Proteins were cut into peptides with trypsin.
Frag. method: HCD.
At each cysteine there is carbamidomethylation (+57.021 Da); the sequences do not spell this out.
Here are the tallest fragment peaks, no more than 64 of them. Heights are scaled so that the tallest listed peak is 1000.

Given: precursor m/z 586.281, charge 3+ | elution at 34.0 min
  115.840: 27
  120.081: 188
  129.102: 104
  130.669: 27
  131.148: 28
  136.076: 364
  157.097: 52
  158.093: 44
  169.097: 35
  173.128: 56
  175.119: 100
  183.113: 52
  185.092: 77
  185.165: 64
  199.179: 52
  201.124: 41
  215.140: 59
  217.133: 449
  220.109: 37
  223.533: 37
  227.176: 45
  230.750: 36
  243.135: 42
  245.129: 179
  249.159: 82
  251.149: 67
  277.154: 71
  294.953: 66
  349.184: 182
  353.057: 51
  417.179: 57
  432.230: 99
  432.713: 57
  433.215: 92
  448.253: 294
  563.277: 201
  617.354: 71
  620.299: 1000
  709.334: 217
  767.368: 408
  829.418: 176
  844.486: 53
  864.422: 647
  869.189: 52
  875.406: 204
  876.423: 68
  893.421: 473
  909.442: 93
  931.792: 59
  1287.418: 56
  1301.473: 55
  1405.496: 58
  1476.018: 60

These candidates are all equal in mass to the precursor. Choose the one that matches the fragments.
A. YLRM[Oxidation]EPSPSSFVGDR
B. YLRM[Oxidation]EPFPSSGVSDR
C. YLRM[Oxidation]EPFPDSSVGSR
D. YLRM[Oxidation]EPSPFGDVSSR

Choice D, YLRM[Oxidation]EPSPFGDVSSR.

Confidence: 0.99
Interpreted peaks: {"immonium F": 120.081, "immonium Y": 136.076, "int(PS-CO)": 157.097, "y(1)-NH3": 158.093, "y(1)": 175.119, "int(PS)": 185.092, "b(3)++": 217.133, "y(2)-NH3": 245.129, "a(2)": 249.159, "b(2)": 277.154, "y(3)": 349.184, "int(PFGD)": 417.179, "y(8)++": 432.713, "y(4)": 448.253, "y(5)": 563.277, "y(6)": 620.299, "b(5)": 709.334, "y(7)": 767.368, "b(7)-CH4SO": 829.418, "y(8)": 864.422, "b(7)-H2O": 875.406, "b(7)": 893.421}